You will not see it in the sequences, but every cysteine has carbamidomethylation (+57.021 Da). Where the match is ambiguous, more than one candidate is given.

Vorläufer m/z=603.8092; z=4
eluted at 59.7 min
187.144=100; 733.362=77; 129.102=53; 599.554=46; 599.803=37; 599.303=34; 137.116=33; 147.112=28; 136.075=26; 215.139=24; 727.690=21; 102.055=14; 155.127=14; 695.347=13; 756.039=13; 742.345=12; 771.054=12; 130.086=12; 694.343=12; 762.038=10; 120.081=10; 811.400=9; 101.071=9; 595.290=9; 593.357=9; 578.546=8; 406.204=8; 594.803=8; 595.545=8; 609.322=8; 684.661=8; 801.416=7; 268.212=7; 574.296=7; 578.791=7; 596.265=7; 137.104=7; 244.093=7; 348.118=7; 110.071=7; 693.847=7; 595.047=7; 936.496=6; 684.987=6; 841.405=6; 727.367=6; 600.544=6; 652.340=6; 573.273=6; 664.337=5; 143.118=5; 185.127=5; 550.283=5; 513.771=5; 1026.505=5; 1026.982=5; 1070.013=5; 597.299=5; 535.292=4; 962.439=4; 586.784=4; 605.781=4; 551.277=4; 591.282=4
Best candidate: TLNEEKRKEEESKFEEMKK
Reliability: 99%
Also possible: none
Mods: none | Calculated monoisotopic mass: 2411.2002 Da | Mass error: +3.1 ppm | Backbone bonds with an ion: 10 of 18 | Protein: Nucleobindin-2 (NUCB2, P80303) | Taxon: Homo sapiens | Precursor neutral mass: 2411.208 Da | Residues whose order the peaks leave open: K6-E11, S12-K13, E16-K18
Assigned peaks:
* 187.14 = a(2)
* 733.36 = y(17)+++
* 129.10 = y(1)-H2O
* 599.55 = prec-NH3++++
* 599.80 = prec-NH3++++ iso1
* 599.30 = prec-H2O++++
* 147.11 = y(1)
* 215.14 = b(2)
* 102.06 = imm E
* 695.35 = y(16)+++
* 756.04 = b(18)+++
* 771.05 = y(18)+++
* 130.09 = y(1)-NH3
* 120.08 = imm F
* 811.40 = y(6)
* 578.55 = y(18)++++
* 406.20 = y(6)++
* 609.32 = y(14)+++
* 801.42 = b(13)++
* 578.79 = y(18)++++ iso1
* 244.09 = int NE
* 693.85 = b(11)++
* 652.34 = y(15)+++
* 664.34 = y(5)
* 513.77 = y(8)++
* 535.29 = y(4)

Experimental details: The sample material stems from Homo sapiens. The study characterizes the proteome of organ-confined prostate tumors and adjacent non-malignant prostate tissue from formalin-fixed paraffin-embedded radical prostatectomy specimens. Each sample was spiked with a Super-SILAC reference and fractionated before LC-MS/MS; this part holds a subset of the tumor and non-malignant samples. Recorded for this sample: material: prostate tissue (FFPE radical prostatectomy); extract: whole cell protein extract, SAX fractionated; method: Super-SILAC spike-in reference, Q Exactive. Proteins were subjected to digestion with trypsin. Fragmentation was carried out by HCD.